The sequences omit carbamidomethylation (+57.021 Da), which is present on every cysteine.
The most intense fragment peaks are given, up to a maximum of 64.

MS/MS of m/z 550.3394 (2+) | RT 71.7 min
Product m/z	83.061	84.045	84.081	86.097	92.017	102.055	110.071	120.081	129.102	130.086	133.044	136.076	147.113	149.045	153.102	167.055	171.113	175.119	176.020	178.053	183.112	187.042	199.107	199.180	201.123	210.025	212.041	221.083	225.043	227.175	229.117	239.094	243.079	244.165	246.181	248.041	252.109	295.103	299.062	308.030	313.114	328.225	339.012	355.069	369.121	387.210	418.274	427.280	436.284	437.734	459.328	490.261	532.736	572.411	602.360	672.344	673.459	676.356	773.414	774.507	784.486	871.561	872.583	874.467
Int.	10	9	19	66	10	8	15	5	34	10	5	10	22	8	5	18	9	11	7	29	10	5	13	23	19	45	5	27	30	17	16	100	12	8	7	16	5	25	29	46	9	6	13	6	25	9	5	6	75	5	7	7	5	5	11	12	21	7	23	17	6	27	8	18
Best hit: LDPTTIALKK, probability 99%
Elemental formula: C50H90N12O15 | Theoretical neutral mass: 1098.6649 Da | Precursor mass error: -0.6 ppm | Explained intensity: 32% | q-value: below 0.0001 | Organism: Drosophila melanogaster | Measured neutral mass: 1098.664 Da
Fragment assignments: 84.081 = imm. K-NH3 | 86.097 = imm. L/I | 129.102 = y_1-H2O+ | 130.086 = y_1-NH3+ | 147.113 = y_1+ | 201.123 = a_2+ | 229.117 = b_2+ | 328.225 = y_6-H2O++ | 427.280 = y_8-H2O++ | 436.284 = y_8++ | 459.328 = y_4+ | 572.411 = y_5+ | 673.459 = y_6+ | 774.507 = y_7+ | 871.561 = y_8+

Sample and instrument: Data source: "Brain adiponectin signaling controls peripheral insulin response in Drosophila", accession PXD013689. organism=Drosophila melanogaster. Recorded for this sample: material: whole larvae lysate; extract: anti-Myc immunoprecipitation. The peptides result from digestion with trypsin. Spectra were acquired on Q Exactive.